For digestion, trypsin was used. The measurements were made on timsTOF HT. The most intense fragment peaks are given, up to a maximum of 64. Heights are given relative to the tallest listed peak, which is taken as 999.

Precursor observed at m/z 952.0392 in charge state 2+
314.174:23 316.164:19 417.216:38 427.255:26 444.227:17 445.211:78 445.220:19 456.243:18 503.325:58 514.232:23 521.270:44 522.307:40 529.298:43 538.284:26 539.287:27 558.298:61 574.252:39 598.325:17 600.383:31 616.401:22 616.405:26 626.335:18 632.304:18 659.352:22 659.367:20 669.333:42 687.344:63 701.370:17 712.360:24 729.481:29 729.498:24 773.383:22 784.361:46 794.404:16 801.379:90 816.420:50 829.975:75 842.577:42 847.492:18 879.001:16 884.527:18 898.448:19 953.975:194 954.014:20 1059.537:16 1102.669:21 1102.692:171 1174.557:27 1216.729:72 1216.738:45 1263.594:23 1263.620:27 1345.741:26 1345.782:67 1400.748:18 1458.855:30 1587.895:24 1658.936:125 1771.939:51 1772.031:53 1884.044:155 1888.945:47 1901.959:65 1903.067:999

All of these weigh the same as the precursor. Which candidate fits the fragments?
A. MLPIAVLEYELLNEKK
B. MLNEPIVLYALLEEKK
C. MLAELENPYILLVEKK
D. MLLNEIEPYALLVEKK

Answer: C
The number of matched b and y ions is 3 for A, 3 for B, 19 for C and 7 for D.

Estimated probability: 99%
Matched peaks: {"316.164": "b3+", "417.216": "a4+", "427.255": "internal LAEL", "445.211": "b4+", "503.325": "y4+", "558.298": "b5+", "616.401": "y5+", "669.333": "b6-H2O+", "687.344": "b6+", "729.481": "y6+", "773.383": "a7+", "784.361": "b7-NH3+", "801.379": "b7+", "829.975": "y14++", "842.577": "y7+", "898.448": "b8+", "1102.692": "y9+", "1216.729": "y10+", "1345.782": "y11+", "1400.748": "b12+", "1458.855": "y12+", "1587.895": "y13+", "1658.936": "y14+", "1772.031": "y15+", "1903.067": "precursor+"}